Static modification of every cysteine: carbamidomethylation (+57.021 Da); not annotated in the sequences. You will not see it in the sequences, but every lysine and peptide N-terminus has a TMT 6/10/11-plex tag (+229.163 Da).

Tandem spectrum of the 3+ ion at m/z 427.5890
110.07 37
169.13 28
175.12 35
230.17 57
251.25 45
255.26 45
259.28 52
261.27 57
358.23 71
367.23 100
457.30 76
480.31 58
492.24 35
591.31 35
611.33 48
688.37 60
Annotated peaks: b1+ at 367.23; y6+ at 688.37; b2+ at 480.31; intact tag at 230.17; Imm-H at 110.07; y1+ at 175.12; y5+ at 591.31; y4+ at 492.24
Likeliest peptide: HLLPVETSR
Probability: 99%
Formula: C54[13C]4H98N15[15N]O16
Error: +0.0 ppm
Matched intensity: 50%
Cleavages seen: 6 of 8
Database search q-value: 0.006
Species: Mytilus galloprovincialis
Order not shown by the fragments: E6-S8

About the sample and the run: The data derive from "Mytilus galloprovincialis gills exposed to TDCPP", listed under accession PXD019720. The biological source of the sample is Mytilus galloprovincialis. Sample conditions: run type: fraction series; material: gills; mixed conditions: control, solvent control (acetone) and TDCPP 10 µg/L at 7 and 28 days; extract: high pH reversed-phase peptide fraction; fraction: fraction 5. Protein digestion was performed with trypsin. Recorded on LTQ Orbitrap Elite.